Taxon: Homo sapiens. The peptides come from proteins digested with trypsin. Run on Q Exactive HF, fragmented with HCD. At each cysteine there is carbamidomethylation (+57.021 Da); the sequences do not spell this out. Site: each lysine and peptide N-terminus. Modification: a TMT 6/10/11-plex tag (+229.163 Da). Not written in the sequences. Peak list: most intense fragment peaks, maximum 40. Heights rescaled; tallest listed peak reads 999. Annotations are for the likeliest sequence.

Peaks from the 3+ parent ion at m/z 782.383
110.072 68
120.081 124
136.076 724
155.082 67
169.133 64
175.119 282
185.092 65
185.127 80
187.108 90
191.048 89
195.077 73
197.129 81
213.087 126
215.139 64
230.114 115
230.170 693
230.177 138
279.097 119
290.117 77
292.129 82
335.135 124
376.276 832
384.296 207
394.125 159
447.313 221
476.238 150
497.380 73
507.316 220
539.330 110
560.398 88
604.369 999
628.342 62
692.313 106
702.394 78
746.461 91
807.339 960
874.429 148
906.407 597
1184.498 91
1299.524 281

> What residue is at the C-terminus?
That is lysine (K).

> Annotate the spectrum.
604.37 (y3) | 807.34 (b5) | 376.28 (y1) | 136.08 (imm(Y)) | 230.17 (tag ion) | 906.41 (b6) | 1299.52 (b9) | 507.32 (y2) | 394.13 (internal YDD) | 476.24 (b2) | 279.10 (internal YD) | 692.31 (b4) | 1184.50 (b8) | 197.13 (internal TI-H2O) | 215.14 (internal TI)

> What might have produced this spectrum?
1. MDSEDVYDDVETIPMK (confident)

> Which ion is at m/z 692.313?
The peak at m/z 692.313 belongs to b4, i.e. the first 4 residues (MDSE), charge 1+.

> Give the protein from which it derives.
Prominin-1 (PROM1, O43490), residues 822 to 837.

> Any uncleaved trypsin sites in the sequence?
Missed cleavages: none.